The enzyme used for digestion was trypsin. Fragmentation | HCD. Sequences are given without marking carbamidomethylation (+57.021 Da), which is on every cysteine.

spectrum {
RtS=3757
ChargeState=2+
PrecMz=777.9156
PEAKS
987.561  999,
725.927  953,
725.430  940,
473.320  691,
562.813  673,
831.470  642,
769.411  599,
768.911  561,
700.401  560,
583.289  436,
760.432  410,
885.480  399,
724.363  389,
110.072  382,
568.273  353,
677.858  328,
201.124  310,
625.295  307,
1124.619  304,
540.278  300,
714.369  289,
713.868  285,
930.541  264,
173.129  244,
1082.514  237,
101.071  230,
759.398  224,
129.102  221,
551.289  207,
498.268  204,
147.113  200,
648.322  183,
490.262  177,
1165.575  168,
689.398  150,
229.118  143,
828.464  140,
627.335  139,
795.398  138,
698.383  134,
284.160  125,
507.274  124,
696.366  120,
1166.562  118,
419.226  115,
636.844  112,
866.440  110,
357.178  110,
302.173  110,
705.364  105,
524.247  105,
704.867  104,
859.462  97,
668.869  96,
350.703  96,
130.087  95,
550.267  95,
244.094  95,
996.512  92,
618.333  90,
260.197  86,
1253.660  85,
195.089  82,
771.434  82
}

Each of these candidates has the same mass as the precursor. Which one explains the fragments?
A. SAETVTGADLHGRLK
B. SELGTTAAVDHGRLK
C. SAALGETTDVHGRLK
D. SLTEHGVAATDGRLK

Result: D, SLTEHGVAATDGRLK. Match counts for b and y ions: 6 for A, 6 for B, 6 for C and 23 for D.

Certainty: near certain
Peak assignments: y1 +K at 147.113 | y2 +L at 260.197 | y4 +GR at 473.320 | y6 +TD at 689.398 | y7 +A at 760.432 | y8 +A at 831.470 | y9 +V at 930.541 | y10 +G at 987.561 | y11 +H at 1124.619 | y11^2+ at 562.813 | y12 +E at 1253.660 | y12^2+ at 627.335 | y13^2+ +T at 677.858 | b2 +SL at 201.124 | b3 +T at 302.173 | b5 +EH at 568.273 | b6 +G at 625.295 | b7 +V at 724.363 | b8 +A at 795.398 | b9 +A at 866.440 | b11 +TD at 1082.514 | b13^2+ +GR at 648.322 | b14^2+ +L at 704.867 | y1-H2O at 129.102 | y1-NH3 at 130.087 | y12-H2O^2+ at 618.333 | b3-H2O at 284.160 | b5-H2O at 550.267 | a2 at 173.129 | a5 at 540.278 | a7 at 696.366 | precursor-H2O^2+ at 768.911 | precursor-NH3^2+ at 769.411 | internal-HG at 195.089 | imm. H at 110.072 | b14^2+ isotope at 705.364